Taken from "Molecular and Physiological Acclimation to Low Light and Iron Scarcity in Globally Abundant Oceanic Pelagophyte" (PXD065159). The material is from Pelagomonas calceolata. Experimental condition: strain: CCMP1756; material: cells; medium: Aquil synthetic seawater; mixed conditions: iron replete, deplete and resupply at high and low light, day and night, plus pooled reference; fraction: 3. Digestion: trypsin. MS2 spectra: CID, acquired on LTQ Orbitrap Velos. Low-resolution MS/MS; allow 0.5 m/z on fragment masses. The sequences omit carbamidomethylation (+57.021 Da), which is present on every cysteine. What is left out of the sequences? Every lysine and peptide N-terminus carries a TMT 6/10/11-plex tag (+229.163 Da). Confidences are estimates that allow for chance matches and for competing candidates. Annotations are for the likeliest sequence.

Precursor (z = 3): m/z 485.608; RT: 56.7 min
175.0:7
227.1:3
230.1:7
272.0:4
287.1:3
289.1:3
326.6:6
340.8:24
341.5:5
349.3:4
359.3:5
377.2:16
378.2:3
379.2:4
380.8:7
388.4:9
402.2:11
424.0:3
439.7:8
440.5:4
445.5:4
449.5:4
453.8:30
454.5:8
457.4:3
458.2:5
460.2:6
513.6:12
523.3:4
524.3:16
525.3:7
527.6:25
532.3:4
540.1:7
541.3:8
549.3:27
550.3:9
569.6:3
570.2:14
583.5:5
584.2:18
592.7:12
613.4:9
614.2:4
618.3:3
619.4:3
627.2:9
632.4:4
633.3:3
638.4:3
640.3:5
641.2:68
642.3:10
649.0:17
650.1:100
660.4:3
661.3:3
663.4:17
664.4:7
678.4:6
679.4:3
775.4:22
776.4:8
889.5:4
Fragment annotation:
b8++: 641.2
b5++: 453.8
y4: 549.3
b6++: 527.6
b3++: 340.8
y6: 775.4
b7++: 584.2
b3-NH3: 663.4
b2: 524.3
b1: 377.2
y3: 402.2
y6++: 388.4
y4 M+1: 550.3
y6 M+1: 776.4
b2 M+1: 525.3
b3-NH3 M+1: 664.4
y5: 678.4
a1: 349.3
y2: 289.1
y5-H2O: 660.4
y5 M+1: 679.4
b1 M+1: 378.2
Candidates, best first:
  FFRPEFLNR | firm
Modified residues: only the fixed ones; Chemical formula: C67[13C]4H104N17[15N]O15; Calculated mass: 1453.8033 Da; Matched intensity: 50%; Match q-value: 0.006; Stretches of unproven order: none